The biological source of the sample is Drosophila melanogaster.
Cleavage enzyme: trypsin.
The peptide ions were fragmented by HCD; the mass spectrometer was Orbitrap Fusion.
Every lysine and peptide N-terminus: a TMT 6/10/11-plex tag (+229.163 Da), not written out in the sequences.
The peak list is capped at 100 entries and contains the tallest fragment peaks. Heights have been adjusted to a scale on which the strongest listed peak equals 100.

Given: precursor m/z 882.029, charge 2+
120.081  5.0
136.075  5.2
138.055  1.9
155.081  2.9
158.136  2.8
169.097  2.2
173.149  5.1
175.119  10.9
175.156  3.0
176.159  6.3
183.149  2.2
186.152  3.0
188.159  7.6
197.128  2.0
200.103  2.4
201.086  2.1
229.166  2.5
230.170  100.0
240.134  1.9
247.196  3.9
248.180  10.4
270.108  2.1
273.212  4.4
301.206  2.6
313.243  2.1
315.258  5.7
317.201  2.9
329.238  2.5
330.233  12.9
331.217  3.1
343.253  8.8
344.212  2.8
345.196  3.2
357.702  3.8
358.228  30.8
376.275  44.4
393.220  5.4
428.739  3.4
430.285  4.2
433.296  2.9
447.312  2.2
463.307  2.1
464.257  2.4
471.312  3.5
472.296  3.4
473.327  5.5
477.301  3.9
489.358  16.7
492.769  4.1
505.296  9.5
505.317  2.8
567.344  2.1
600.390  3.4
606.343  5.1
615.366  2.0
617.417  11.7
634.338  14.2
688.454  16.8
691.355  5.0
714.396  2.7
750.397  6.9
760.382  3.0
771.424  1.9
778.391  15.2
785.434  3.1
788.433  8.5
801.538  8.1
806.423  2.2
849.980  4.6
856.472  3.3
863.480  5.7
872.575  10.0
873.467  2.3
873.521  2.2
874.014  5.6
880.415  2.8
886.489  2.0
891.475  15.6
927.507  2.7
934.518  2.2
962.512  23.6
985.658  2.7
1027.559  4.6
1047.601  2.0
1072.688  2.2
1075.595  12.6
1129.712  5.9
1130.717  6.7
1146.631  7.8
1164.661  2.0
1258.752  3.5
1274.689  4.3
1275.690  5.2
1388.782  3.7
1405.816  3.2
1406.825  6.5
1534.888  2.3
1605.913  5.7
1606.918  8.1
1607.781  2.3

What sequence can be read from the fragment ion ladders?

The precursor has m/z 882.029 and charge 2+, which gives a neutral mass of 1762.043 Da.

y series | from C-terminus | start H2O + H+ (19.018):
y1 376.275: +357.257 = K(+229.16)
y2 489.358: +113.083 = L/I
y3 617.417: +128.059 = Q
y4 688.454: +71.037 = A
y5 801.538: +113.084 = L/I
y6 872.575: +71.037 = A
y7 985.658: +113.083 = L/I
y8 1072.688: +87.030 = S
y9 1129.712: +57.024 = G
y10 1258.752: +129.040 = E
y11 1405.816: +147.064 = F
From the last y ion up to MH+: 357.23 = Q with the terminal +229.16

For the b series, read from the N-terminus and start from a proton (1.007):
b1 358.228: +357.221 = Q with the terminal +229.16
b2 505.296: +147.068 = F
b3 634.338: +129.042 = E
b4 691.355: +57.017 = G
b5 778.391: +87.036 = S
b6 891.475: +113.084 = L/I
b7 962.512: +71.037 = A
b8 1075.595: +113.083 = L/I
b9 1146.631: +71.036 = A
b10 1274.689: +128.058 = Q
Delta (MH+ - H2O - last b): 470.35 = a gap (could be K(+229.16) + L/I, in either order)

This spectrum was matched to QFEGSLALAQLK, which has a computed mass of 1762.039 Da. Telling L from I takes more than these masses.

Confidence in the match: 0.99
Assignments:
| m/z | ion |
|---|---|
| 376.275 | y1 |
| 489.358 | y2 |
| 617.417 | y3 |
| 688.454 | y4 |
| 801.538 | y5 |
| 872.575 | y6 |
| 985.658 | y7 |
| 1072.688 | y8 |
| 1129.712 | y9 |
| 1258.752 | y10 |
| 1405.816 | y11 |
| 358.228 | b1 |
| 505.296 | b2 |
| 634.338 | b3 |
| 691.355 | b4 |
| 778.391 | b5 |
| 891.475 | b6 |
| 962.512 | b7 |
| 1075.595 | b8 |
| 1146.631 | b9 |
| 1274.689 | b10 |
| 600.390 | y3-NH3 |
| 1388.782 | y11-NH3 |
| 760.382 | b5-H2O |
| 873.467 | b6-H2O |
| 330.233 | a1 |
| 477.301 | a2 |
| 606.343 | a3 |
| 750.397 | a5 |
| 863.480 | a6 |
| 934.518 | a7 |
| 1047.601 | a8 |
| 200.103 | AQ internal |
| 120.081 | Imm-F |
| 230.170 | cleaved tag |
| 1130.717 | y9+i |
| 1275.690 | b10+i |